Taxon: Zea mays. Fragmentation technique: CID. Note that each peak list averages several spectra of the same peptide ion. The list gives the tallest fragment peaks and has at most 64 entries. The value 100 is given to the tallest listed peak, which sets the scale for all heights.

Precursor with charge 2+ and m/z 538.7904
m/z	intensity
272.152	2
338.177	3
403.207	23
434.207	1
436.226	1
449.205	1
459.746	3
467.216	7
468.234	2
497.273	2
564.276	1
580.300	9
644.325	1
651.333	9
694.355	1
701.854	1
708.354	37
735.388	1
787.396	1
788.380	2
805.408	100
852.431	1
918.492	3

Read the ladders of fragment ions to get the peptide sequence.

Neutral precursor mass: 1075.566 Da, from m/z 538.7904 at charge 2+.

The y series is read from the C-terminus and starts from water plus a proton (19.018):
y2 338.177: +319.159 = possibly R + Y
y3 467.216: +129.039 = E
y4 580.300: +113.084 = L/I
y5 651.333: +71.033 = A
y6 708.354: +57.021 = G
y7 805.408: +97.054 = P
y8 918.492: +113.084 = L/I
The last y ion falls 158.08 short of MH+, which corresponds to possibly A + S, or G + T

From these steps alone: [158.08]LPGALE[319.159]. Any L could be I.

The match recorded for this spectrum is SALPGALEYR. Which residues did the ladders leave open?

SA weighs 158.069, for the gap of 158.08.
YR weighs 319.164, for the gap of 319.159.
The peptide's calculated mass is 1075.566 Da.

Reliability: confident, 99%
Fragment matches:
- y2, 338.177
- y3, 467.216
- y4, 580.300
- y5, 651.333
- y6, 708.354
- y7, 805.408
- y7^2+, 403.207
- y8, 918.492
- y8^2+, 459.746
- b3, 272.152
- y3-H2O, 449.205
- y7-H2O, 787.396
- y7-NH3, 788.380
- internal PGALE, 468.234